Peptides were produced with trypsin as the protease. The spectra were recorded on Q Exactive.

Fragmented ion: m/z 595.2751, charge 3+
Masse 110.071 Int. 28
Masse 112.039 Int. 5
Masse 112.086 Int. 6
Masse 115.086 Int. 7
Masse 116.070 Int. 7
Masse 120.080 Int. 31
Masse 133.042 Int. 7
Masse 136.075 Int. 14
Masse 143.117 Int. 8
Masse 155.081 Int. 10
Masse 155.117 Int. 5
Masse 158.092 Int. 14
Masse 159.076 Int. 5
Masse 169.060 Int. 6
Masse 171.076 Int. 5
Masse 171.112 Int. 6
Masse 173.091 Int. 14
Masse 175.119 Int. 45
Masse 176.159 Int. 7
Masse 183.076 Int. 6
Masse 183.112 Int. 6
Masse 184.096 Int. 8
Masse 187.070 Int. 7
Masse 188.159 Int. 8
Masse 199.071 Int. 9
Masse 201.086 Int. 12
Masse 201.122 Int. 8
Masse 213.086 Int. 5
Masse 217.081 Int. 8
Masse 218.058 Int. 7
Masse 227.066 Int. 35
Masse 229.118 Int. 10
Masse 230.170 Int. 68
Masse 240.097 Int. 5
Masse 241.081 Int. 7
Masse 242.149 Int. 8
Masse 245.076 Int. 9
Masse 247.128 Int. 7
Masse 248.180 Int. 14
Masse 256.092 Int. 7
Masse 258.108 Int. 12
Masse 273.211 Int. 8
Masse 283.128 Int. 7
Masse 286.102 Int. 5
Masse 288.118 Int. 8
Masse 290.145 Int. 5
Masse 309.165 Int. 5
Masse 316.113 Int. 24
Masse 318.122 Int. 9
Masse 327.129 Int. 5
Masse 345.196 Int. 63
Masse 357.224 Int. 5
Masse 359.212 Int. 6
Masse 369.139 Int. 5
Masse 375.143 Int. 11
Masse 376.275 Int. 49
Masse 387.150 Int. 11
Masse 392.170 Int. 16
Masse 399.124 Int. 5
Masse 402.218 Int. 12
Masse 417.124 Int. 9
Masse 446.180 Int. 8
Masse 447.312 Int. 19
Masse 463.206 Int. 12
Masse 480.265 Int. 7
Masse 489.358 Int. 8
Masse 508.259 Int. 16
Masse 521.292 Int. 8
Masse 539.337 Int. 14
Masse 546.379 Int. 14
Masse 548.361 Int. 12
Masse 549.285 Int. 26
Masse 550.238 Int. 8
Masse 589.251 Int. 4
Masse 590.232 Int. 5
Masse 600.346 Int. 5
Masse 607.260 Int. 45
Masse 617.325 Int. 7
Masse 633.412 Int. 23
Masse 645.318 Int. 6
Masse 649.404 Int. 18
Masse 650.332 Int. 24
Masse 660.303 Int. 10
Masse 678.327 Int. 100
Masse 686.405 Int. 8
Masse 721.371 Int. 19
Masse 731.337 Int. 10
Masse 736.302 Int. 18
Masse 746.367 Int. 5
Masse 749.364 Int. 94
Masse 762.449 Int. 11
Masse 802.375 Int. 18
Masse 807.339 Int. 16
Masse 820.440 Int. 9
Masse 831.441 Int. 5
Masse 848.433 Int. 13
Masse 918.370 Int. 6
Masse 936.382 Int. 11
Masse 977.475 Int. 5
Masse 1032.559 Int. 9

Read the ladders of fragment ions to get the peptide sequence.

In neutral form, the 3+ precursor at m/z 595.2751 has a mass of 1782.803 Da.

y ions in order from the C-terminus, measured from water plus a proton (19.018):
y1 175.119: +156.101 = R
y3 392.170: +217.051 = a mass that would fit C(+57.02) + G
y4 463.206: +71.036 = A
y5 550.238: +87.032 = S
y6 607.260: +57.022 = G
y7 736.302: +129.042 = E
y8 807.339: +71.037 = A
y9 936.382: +129.043 = E
What is left from the last y ion to MH+: 847.43 = residues not identified by this step

b series, N-terminal end first, starting from the mass of a proton (1.007):
b1 345.196: +344.189 = a gap consistent with D, after taking off the terminal +229.16
b2 402.218: +57.022 = G
b3 549.285: +147.067 = F
b4 678.327: +129.042 = E
b5 749.364: +71.037 = A
b6 848.433: +99.069 = V
b7 977.475: +129.042 = E

What the steps support is [gap 344.189]GFEAVEAEGSA[gap 217.051]R; they leave the rest open.

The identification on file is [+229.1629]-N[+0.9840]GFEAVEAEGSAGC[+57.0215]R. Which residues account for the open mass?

344.189 = [+229.1629]-N[+0.9840] (calculated 344.190)
217.051 = GC[+57.0215] (calculated 217.052)
Peptide mass: 1782.805 Da (calculated).

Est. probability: 99%
Fragment assignments: [(112.086, "imm(R-NH3)"), (120.080, "imm(F)"), (133.042, "imm(C(cam))"), (143.117, "int. AV-CO"), (158.092, "y_1-NH3"), (159.076, "int. SA"), (169.060, "int. EG-H2O"), (171.112, "int. AV"), (173.091, "int. EA-CO"), (175.119, "y_1"), (183.076, "int. EA-H2O"), (187.070, "int. EG"), (201.086, "int. EA"), (201.122, "int. VE-CO"), (218.058, "int. GC[+57.0215]"), (229.118, "int. VE"), (230.170, "intact tag"), (240.097, "int. AEG-H2O"), (258.108, "int. AEG"), (318.122, "y_2-NH3"), (345.196, "b_1"), (375.143, "y_3-NH3"), (387.150, "int. EAEG"), (392.170, "y_3"), (402.218, "b_2"), (446.180, "y_4-NH3"), (463.206, "y_4"), (521.292, "a_3"), (549.285, "b_3"), (550.238, "y_5"), (589.251, "y_6-H2O"), (590.232, "y_6-NH3"), (607.260, "y_6"), (650.332, "a_4"), (678.327, "b_4"), (721.371, "a_5"), (736.302, "y_7"), (749.364, "b_5"), (807.339, "y_8"), (820.440, "a_6"), (848.433, "b_6"), (918.370, "y_9-H2O"), (936.382, "y_9"), (977.475, "b_7")]